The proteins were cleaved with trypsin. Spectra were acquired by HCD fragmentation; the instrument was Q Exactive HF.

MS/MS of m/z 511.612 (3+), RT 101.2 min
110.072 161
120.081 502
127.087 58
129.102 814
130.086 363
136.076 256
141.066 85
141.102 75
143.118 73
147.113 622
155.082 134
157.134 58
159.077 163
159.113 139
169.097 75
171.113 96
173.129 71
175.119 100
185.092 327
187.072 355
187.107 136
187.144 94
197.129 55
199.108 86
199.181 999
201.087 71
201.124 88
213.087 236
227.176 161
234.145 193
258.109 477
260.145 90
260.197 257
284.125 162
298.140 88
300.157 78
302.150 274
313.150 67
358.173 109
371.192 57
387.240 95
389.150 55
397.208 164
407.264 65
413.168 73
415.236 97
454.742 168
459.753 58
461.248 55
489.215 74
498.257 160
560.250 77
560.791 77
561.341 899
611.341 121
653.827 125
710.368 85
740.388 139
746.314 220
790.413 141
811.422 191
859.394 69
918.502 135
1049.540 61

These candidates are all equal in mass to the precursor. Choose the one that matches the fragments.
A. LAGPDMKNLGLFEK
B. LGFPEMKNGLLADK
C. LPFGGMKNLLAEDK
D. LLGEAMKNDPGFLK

It's D: LLGEAMKNDPGFLK. Looking at matched b and y ions, we get 2 for A, 4 for B, 3 for C and 12 for D.

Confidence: 99%
Labelled peaks:
120.08: imm F
129.10: y1-H2O
130.09: y1-NH3
147.11: y1
199.18: a2
227.18: b2
258.11: internal-GEA
260.20: y2
300.16: internal-LGE
302.15: internal-PGF
358.17: internal-KND
371.19: internal-LGEA
389.15: internal-GEAM
407.26: y3
415.24: internal-PGFL
459.75: y8++
489.22: internal-MKND
560.79: y10++
561.34: y5
653.83: y12++
710.37: y13++
790.41: y7
918.50: y8
1049.54: y9